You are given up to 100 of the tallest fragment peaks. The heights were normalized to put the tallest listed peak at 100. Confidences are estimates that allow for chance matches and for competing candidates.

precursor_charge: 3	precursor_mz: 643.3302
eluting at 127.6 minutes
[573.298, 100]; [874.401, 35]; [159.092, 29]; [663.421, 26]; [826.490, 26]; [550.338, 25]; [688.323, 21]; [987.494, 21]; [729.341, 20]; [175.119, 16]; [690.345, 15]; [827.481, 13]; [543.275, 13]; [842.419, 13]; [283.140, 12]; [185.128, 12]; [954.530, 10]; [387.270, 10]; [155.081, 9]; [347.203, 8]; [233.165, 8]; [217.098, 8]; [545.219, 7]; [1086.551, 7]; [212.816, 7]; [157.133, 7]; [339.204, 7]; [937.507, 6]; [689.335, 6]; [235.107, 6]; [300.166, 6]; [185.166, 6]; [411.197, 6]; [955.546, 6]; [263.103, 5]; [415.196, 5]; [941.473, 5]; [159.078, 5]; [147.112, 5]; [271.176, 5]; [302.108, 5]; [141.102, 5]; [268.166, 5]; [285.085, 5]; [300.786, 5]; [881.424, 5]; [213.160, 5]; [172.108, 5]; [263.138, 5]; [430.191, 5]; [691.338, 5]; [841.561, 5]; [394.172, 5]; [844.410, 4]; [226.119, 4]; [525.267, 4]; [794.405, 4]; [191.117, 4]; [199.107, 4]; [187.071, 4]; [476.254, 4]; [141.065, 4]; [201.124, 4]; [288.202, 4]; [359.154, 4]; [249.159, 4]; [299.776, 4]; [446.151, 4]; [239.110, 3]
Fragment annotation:
y1 175.12
y3 347.20
y5 573.30
y6 688.32
y7 874.40
y8 987.49
y9 1086.55
b2 185.13
b6 543.28
b8 729.34
b9 842.42
b6-H2O 525.27
a2 157.13
int. IV-CO 185.17
int. IV 213.16
int. VGSD 359.15
int. IWD 415.20
immonium W 159.09
Proposed sequence: IAVGSDADIVIWDPEATR
Assignment confidence: very high
Modifications: none; Mass error: +0.0 ppm; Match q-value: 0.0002; From protein: Dihydropyrimidinase (Dpys, Q63150); Neutral mass: 1926.969 Da; Residues whose order the peaks leave open: I1-A2, V3-D6, A7-D8, P14-E15, A16-T17
Probable co-eluting peptide: ADDKLFPGQQYLYVLR (3+, m/z 642.68): b2 187.07, y2 288.20, y3 387.27, b4 430.19, y5 663.42, b6 690.35

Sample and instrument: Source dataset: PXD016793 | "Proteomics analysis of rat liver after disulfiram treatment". The sample was prepared from Rattus norvegicus. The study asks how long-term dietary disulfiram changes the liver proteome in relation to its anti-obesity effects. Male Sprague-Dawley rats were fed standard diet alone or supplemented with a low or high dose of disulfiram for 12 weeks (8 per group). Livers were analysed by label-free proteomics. The sample: strain: Sprague-Dawley; material: liver; treatment: disulfiram; dose: 100 mg/kg body weight; medium: standard diet; time: 12 weeks. Protease used: trypsin. Fragmentation was carried out by HCD, with Q Exactive as the instrument.